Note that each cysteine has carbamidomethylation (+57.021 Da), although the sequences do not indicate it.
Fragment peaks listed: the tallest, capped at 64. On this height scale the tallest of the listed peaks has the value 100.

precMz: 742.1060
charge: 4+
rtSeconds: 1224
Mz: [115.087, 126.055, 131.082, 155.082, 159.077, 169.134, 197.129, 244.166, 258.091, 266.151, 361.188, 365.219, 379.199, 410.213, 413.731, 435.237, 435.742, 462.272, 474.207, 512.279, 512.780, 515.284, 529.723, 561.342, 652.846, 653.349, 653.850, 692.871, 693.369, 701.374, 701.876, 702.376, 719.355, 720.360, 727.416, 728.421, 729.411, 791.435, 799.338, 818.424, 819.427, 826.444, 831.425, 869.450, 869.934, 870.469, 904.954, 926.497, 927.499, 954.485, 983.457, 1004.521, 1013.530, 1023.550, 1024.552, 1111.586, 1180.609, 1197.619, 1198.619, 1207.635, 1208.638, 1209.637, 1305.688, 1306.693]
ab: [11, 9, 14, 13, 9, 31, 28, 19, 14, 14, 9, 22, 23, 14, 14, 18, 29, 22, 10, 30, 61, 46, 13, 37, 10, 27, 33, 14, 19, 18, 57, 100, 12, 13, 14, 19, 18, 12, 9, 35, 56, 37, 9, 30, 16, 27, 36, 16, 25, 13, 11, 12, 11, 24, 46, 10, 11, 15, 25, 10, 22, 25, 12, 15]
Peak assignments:
826.444	y7
413.731	y7++
904.954	y17++
954.485	y18++
159.077	b2
799.338	b8
529.723	b10++
131.082	a2
Candidates, best first:
* SAATHSPM(ox)MQVASGNGDRDPLPPGWEIK, probability 0.55
* SAATHSPMM(ox)QVASGNGDRDPLPPGWEIK, probability 0.05
Same sequence; the site is what is uncertain.
Neutral mass: 2964.395 Da

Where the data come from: Species of origin: Homo sapiens. Sample details: strain: HEK293; material: cells; genotype: BAG3-FLAG + empty Myc vector; extract: anti-FLAG immunoprecipitate, BAG3 gel band, trypsin digest. The protease here was trypsin. Tandem mass spectra were obtained on Q Exactive by means of HCD fragmentation.